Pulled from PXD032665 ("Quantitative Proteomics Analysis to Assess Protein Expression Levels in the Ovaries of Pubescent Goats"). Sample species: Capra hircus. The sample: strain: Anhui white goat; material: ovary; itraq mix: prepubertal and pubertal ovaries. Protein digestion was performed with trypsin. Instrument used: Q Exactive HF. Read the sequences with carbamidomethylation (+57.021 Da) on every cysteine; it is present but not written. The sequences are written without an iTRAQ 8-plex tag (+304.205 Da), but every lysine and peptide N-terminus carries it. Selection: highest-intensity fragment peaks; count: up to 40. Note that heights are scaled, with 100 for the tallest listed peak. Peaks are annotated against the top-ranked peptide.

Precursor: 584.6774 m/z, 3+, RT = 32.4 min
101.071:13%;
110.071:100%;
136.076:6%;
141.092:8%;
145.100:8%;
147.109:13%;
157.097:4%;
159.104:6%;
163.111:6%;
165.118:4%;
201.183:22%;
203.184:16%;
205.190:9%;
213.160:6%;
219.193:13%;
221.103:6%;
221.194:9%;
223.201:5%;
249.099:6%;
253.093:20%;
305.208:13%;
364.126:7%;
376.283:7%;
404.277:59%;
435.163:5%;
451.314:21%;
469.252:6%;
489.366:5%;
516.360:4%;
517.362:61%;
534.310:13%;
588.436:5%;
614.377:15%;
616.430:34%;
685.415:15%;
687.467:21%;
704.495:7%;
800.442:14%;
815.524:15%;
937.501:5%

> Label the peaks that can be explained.
451.31 y1 +K; 614.38 y2 +Y; 685.42 y3 +A; 800.44 y4 +D; 937.50 y5 +H; 469.25 y5++; 404.28 b1 +V; 517.36 b2 +L; 616.43 b3 +V; 687.47 b4 +A; 815.52 b5 +Q; 534.31 b7++ +HD; 376.28 a1; 489.37 a2; 588.44 a3; 213.16 int LV; 253.09 int HD; 101.07 immonium Q; 110.07 immonium H; 136.08 immonium Y

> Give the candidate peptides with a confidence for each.
VLVAQHDAYK
Certainty: 99%
Also possible: none in contention

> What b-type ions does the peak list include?
b1, b2, b3, b4, b5 and b7.

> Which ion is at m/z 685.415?
At m/z 685.415: y3, corresponding to the last 3 residues (AYK), charge 1+.